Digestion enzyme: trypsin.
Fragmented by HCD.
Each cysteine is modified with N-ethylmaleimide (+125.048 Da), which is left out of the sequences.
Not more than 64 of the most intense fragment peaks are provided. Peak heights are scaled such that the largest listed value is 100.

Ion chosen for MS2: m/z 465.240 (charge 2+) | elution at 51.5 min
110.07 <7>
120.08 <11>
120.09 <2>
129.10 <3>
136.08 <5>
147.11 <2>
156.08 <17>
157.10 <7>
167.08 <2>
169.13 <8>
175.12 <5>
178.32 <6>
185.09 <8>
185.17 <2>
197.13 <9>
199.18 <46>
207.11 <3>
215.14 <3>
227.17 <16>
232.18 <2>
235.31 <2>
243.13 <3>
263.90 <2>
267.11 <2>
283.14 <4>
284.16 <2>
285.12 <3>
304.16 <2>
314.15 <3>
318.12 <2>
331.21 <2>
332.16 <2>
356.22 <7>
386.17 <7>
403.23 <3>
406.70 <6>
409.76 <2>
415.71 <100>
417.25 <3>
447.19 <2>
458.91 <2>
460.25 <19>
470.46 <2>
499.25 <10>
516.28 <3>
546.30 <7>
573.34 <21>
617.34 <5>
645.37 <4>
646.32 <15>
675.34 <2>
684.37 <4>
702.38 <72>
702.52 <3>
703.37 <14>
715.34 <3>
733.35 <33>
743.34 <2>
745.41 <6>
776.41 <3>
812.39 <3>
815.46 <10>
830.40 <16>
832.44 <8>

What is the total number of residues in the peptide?
Length: 8 residues.

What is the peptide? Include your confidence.
1. VPSFLTEH (0.99)

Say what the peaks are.
415.71 y7++ | 733.35 y6 | 156.08 y1 | 830.40 y7 | 646.32 y5 | 120.08 Imm-F | 499.25 y4 | 197.13 b2 | 185.09 internal-PS | 169.13 a2 | 157.10 internal-PS-CO | 386.17 y3 | 110.07 Imm-H | 406.70 y7-H2O++ | 285.12 y2 | 715.34 y6-H2O | 215.14 internal-LT | 314.15 internal-PSF-H2O | 812.39 y7-H2O | 284.16 b3 | 267.11 y2-H2O | 675.34 internal-PSFLTE | 332.16 internal-PSF | 167.08 internal-PS-H2O

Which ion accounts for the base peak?
m/z 415.71 is assigned as y7++, that is, the last 7 residues (PSFLTEH), charge 2+.

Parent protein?
Nucleoporin Nup120/160-domain containing protein (FGENESH: predicted gene_9.395, A0A0K3CJT4, Rhodotorula toruloides), residues 1477 to 1484.

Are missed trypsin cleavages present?
Missed sites: 0.

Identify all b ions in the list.
b2 and b3.